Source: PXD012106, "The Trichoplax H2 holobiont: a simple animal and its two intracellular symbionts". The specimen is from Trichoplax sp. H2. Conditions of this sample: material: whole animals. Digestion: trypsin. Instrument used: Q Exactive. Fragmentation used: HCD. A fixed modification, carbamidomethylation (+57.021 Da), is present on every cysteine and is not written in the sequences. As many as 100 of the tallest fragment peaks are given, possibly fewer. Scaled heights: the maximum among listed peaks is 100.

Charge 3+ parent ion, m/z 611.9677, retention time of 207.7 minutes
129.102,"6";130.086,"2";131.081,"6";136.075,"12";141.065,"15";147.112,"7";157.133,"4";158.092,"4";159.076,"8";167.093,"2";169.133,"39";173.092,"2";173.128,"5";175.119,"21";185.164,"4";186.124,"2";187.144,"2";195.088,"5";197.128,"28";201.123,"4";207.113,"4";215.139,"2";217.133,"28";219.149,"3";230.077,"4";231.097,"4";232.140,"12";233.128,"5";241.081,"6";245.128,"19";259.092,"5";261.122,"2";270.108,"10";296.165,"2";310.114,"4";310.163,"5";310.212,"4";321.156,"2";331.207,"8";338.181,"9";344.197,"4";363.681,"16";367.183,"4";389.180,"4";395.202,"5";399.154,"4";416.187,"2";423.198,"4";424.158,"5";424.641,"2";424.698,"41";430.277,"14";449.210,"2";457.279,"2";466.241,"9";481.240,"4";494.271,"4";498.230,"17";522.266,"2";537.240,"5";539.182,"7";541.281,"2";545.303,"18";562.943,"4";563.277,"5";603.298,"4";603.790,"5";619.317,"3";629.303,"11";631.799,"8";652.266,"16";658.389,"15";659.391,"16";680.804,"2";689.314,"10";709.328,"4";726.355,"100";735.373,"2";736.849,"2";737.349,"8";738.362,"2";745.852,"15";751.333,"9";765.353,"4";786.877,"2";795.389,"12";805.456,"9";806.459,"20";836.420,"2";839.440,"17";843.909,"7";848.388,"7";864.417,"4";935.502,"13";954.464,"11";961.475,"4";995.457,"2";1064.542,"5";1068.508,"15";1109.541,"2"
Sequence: FPVIDGHNDLPYQYR
Confidence in the match: high
Mods: none | Calculated mass: 1832.8846 Da | Intensity explained: 56% | Bond coverage: 13 of 14 | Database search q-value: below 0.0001 | Source protein: Dipeptidase (TRIADDRAFT_63860, B3RVF6) | Protein positions: 36-50 | Order not shown by the fragments: G6-H7
Fragment matches:
* 175.119 = y(1)
* 338.181 = y(2)
* 466.241 = y(3)
* 629.303 = y(4)
* 726.355 = y(5)
* 363.681 = y(5)(2+)
* 839.440 = y(6)
* 954.464 = y(7)
* 1068.508 = y(8)
* 631.799 = y(10)(2+)
* 689.314 = y(11)(2+)
* 745.852 = y(12)(2+)
* 795.389 = y(13)(2+)
* 843.909 = y(14)(2+)
* 562.943 = y(14)(3+)
* 245.128 = b(2)
* 344.197 = b(3)
* 457.279 = b(4)
* 995.457 = b(9)
* 498.230 = b(9)(2+)
* 603.298 = b(11)(2+)
* 158.092 = y(1)-NH3
* 321.156 = y(2)-NH3
* 449.210 = y(3)-NH3
* 709.328 = y(5)-NH3
* 680.804 = y(11)-NH3(2+)
* 736.849 = y(12)-H2O(2+)
* 786.877 = y(13)-NH3(2+)
* 217.133 = a(2)
* 167.093 = internal-GH-CO
* 169.133 = internal-PV-CO
* 195.088 = internal-GH
* 197.128 = internal-PV
* 230.077 = internal-ND
* 233.128 = internal-PY-CO
* 261.122 = internal-PY
* 310.114 = internal-DGH
* 310.212 = internal-PVI
* 389.180 = internal-PYQ
* 423.198 = internal-IDGH
* 424.158 = internal-DGHN
* 619.317 = internal-PVIDGH
* 136.075 = imm. Y
* 563.277 = y(14)(3+) M+1